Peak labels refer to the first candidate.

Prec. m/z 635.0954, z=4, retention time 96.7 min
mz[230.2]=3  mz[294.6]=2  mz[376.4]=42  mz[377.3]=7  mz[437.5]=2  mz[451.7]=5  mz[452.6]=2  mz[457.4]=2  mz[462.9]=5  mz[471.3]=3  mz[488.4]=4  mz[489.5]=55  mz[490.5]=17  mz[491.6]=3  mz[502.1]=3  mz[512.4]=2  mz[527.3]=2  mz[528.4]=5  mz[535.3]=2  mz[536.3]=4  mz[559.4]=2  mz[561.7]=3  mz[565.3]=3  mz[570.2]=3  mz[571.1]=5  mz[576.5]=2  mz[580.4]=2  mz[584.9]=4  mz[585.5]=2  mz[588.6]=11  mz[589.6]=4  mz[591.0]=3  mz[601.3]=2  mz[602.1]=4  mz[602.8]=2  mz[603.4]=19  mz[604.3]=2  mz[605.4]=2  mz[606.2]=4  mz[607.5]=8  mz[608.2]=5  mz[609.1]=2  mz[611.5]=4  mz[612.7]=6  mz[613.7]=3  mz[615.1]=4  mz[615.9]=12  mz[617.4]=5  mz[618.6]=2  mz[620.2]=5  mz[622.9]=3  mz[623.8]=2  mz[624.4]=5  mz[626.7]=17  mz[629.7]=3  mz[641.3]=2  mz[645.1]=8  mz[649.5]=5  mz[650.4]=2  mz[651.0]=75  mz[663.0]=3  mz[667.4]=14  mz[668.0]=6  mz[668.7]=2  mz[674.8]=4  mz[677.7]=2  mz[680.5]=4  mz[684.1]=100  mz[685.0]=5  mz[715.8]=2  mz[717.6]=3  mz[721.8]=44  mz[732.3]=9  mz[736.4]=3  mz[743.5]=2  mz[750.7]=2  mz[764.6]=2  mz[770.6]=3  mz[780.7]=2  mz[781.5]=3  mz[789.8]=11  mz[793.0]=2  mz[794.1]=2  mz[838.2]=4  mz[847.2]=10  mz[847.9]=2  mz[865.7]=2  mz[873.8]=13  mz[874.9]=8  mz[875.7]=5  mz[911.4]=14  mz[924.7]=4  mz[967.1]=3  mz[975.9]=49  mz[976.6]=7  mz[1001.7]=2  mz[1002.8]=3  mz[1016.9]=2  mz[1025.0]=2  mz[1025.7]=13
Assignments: y1 +K(tmt) (376.4), y2 +L (489.5), y3 +V (588.6), y4 +E (717.6), b4 (976.6), b8++ (732.3), b9++ +D (789.8), b10++ +D (847.2), b11++ +Q (911.4), y9++ or b7++ (667.4), y14++ or b12++ (975.9), y1 isotope (377.3), y2 isotope (490.5), y3 isotope (589.6)
Best hit: (tmt)-K(tmt)PEYDLEEDDQEVLK(tmt)
P(correct): 0.98
Modified residues: a TMT 6/10/11-plex tag on the N-terminus, a TMT 6/10/11-plex tag on K1 and a TMT 6/10/11-plex tag on K15; Chemical formula: C104[13C]12H184N21[15N]3O38; Calculated mass: 2536.3517 Da; Mass error: +0.3 ppm; Matched intensity: 32%; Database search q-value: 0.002; Protein: Origin recognition complex subunit 2 (ORC2, Q13416); Residues the ladder does not order: K1-Y4, D5-E8

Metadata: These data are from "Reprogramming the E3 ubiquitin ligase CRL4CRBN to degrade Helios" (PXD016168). Source organism: Homo sapiens. Recorded for this sample: run type: fraction series; strain: Jurkat; material: cells; health: T-cell acute lymphoblastic leukemia cell line; time: 4 hours; tmt channels: vehicle (DMSO) x3, ALV1 1 µM, ALV2 1 µM; fraction: 18. Protein cleavage by trypsin. Mass spectrometer: Orbitrap Fusion Lumos. Fragmentation method: CID. Expect fragment mass errors of up to 0.5 m/z.